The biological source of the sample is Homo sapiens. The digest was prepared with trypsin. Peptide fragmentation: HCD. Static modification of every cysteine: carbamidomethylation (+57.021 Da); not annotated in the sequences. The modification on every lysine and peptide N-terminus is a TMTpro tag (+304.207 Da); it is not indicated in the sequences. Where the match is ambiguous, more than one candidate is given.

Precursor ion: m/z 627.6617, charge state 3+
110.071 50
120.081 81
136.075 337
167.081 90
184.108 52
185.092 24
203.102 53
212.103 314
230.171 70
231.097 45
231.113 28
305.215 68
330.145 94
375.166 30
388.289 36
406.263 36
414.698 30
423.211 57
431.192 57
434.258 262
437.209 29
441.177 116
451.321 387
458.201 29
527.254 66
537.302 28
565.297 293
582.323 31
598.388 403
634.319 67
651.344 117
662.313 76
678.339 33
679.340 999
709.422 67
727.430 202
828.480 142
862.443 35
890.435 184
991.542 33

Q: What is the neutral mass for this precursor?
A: The expression (m/z − 1.00728) × 3 evaluates to 1879.963 Da.

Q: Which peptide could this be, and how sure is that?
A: EMNPNYTEFK
Confidence: 99%

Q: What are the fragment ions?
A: 120.081 [F immonium], 136.075 [Y immonium], 184.108 [internal NP-CO], 203.102 [internal TE-CO], 212.103 [internal NP], 231.097 [internal TE], 305.215 [whole tag], 375.166 [internal PNY], 406.263 [a1+], 434.258 [b1+], 451.321 [y1+], 537.302 [a2+], 565.297 [b2+], 598.388 [y2+], 651.344 [a3+], 662.313 [b3-NH3+], 679.340 [b3+], 709.422 [y3-H2O+], 727.430 [y3+], 828.480 [y4+], 862.443 [a5+], 890.435 [b5+], 991.542 [y5+]

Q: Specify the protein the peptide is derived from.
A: Glycogen synthase kinase-3 beta (GSK3B, P49841), residues 283 to 292; it is shared, with other genes numbering 1.

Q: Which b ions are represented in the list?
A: b1, b2, b3 and b5.

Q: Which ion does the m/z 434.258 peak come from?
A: m/z: 434.258 | Ion: b1+ | Description: the first residue (E), charge 1+